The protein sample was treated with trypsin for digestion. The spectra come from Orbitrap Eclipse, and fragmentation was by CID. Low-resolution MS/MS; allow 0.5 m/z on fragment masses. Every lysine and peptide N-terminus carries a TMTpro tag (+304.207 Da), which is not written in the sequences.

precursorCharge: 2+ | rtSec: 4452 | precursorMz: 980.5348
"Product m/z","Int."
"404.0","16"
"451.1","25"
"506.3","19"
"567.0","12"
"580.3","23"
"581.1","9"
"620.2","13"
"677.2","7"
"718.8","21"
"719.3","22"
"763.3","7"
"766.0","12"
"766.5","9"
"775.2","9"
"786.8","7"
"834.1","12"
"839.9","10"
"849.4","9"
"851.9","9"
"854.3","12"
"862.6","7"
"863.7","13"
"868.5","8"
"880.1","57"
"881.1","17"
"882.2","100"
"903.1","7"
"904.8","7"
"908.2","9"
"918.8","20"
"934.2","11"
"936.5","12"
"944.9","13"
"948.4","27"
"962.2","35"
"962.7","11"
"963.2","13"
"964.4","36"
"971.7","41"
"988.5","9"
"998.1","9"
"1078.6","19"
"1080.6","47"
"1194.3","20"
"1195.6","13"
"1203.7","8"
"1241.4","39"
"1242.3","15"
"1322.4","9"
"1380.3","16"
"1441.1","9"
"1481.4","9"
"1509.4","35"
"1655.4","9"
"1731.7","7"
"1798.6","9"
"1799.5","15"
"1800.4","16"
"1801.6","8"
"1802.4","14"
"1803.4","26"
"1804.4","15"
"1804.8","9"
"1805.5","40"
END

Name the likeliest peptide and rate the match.
SNNVYVVNGEEK
Certainty: 99%
Other contenders: -

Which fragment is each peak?
mz,ion
451.1,y1
580.3,y2
620.2,b3
719.3,b4
766.0,y4
854.3,a5
880.1,y5
881.1,y5 isotope
882.2,b5
962.2,y6-NH3
964.4,b6-NH3
971.7,prec-H2O 2+
1078.6,y7
1080.6,b7
1194.3,b8
1241.4,y8
1242.3,y8 isotope
1509.4,b11

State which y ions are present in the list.
y1, y2, y4, y5, y7 and y8.

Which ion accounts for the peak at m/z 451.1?
m/z 451.1 represents y1, namely the last residue (K), charge 1+.